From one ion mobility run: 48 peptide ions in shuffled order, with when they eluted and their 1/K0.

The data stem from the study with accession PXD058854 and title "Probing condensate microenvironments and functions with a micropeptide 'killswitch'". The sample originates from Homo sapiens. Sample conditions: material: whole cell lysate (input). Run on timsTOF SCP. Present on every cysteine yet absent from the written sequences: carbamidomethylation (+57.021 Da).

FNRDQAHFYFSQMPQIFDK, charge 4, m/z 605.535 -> 1/K0 0.845, RT 45.4 min
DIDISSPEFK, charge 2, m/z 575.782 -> 1/K0 0.857, RT 33.7 min
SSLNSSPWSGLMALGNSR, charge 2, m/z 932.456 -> 1/K0 1.117, RT 50.1 min
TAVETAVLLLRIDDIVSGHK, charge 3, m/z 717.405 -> 1/K0 0.962, RT 57.6 min
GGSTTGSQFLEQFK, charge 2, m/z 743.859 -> 1/K0 1.008, RT 37.4 min
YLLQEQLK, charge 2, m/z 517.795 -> 1/K0 0.883, RT 30.3 min
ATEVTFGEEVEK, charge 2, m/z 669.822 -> 1/K0 0.965, RT 26.7 min
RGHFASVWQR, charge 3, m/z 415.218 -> 1/K0 0.770, RT 19.2 min
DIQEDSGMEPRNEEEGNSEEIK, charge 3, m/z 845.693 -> 1/K0 0.933, RT 21.3 min
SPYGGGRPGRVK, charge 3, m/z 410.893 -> 1/K0 0.709, RT 11.1 min
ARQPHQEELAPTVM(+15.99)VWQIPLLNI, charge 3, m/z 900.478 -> 1/K0 0.978, RT 61.8 min
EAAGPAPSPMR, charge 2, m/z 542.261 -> 1/K0 0.833, RT 16.4 min
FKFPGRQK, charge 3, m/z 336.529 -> 1/K0 0.672, RT 16.4 min
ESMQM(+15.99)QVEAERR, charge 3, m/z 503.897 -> 1/K0 0.778, RT 18.2 min
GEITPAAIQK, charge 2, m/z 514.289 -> 1/K0 0.833, RT 21.4 min
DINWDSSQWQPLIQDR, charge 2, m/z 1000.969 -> 1/K0 1.170, RT 48.1 min
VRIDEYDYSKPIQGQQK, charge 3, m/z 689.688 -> 1/K0 0.922, RT 24.0 min
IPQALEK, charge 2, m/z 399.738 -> 1/K0 0.746, RT 17.4 min
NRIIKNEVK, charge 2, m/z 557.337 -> 1/K0 0.887, RT 11.2 min
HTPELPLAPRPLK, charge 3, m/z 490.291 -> 1/K0 0.807, RT 30.3 min
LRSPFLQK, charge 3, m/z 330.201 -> 1/K0 0.668, RT 24.0 min
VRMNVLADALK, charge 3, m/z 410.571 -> 1/K0 0.719, RT 35.1 min
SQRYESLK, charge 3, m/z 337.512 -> 1/K0 0.679, RT 11.9 min
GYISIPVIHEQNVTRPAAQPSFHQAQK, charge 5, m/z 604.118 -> 1/K0 0.925, RT 35.2 min
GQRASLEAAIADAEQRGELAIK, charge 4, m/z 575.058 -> 1/K0 0.827, RT 42.6 min
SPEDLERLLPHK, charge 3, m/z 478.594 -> 1/K0 0.737, RT 35.3 min
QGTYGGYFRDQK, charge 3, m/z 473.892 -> 1/K0 0.794, RT 18.9 min
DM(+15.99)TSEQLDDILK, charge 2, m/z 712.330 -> 1/K0 0.998, RT 38.2 min
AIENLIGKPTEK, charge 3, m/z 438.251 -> 1/K0 0.764, RT 25.6 min
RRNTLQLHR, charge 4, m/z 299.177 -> 1/K0 0.647, RT 11.3 min
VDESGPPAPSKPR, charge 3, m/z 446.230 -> 1/K0 0.710, RT 12.8 min
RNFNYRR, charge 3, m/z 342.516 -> 1/K0 0.672, RT 11.1 min
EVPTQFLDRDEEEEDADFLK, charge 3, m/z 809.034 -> 1/K0 1.014, RT 42.1 min
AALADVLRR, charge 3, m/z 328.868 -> 1/K0 0.677, RT 27.7 min
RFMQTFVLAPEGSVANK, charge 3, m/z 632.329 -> 1/K0 0.914, RT 39.1 min
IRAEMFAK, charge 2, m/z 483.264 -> 1/K0 0.846, RT 20.3 min
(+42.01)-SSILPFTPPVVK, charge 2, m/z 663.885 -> 1/K0 0.954, RT 57.0 min
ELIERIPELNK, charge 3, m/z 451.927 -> 1/K0 0.743, RT 33.5 min
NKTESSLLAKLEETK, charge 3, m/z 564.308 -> 1/K0 0.864, RT 32.1 min
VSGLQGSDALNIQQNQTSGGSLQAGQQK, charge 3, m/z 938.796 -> 1/K0 1.051, RT 31.1 min
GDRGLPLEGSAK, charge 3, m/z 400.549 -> 1/K0 0.744, RT 19.0 min
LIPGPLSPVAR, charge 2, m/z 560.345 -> 1/K0 0.858, RT 36.3 min
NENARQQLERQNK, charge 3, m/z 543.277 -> 1/K0 0.777, RT 11.0 min
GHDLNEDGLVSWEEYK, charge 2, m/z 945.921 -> 1/K0 1.139, RT 36.9 min
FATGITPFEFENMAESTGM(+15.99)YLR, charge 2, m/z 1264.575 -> 1/K0 1.332, RT 58.1 min
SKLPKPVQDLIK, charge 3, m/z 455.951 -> 1/K0 0.781, RT 31.1 min
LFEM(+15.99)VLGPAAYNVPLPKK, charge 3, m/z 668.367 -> 1/K0 0.950, RT 45.5 min
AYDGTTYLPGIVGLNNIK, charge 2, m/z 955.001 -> 1/K0 1.156, RT 49.4 min